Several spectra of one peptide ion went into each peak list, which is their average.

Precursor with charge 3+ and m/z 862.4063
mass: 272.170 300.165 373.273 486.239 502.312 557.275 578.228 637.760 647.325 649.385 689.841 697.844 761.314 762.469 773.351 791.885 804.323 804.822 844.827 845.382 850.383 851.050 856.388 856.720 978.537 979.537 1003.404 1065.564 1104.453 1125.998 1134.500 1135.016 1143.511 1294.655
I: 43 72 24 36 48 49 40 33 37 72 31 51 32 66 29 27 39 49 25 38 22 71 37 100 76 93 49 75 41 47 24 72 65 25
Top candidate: WIWADTDDTSTNNSDTLFELIK
Reliability: almost certain, 99%
Formula: C115H169N27O41 | Order taken from the database: W1-I2, D5-T6, D15-T16, L20-K22
Peak assignments:
mz,ion
272.170,a2
300.165,b2
373.273,y3
486.239,b3
502.312,y4
557.275,b4
647.325,y11^2
649.385,y5
697.844,y12^2
762.469,y6
773.351,b6
791.885,y14^2
856.388,precursor-H2O^3
856.720,precursor-NH3^3
978.537,y8
979.537,y8 13C
1003.404,b8
1065.564,y9
1104.453,b9
1134.500,y20-H2O^2
1135.016,y20-NH3^2
1143.511,y20^2

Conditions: Source species: Zea mays. Ions fragmented via CID.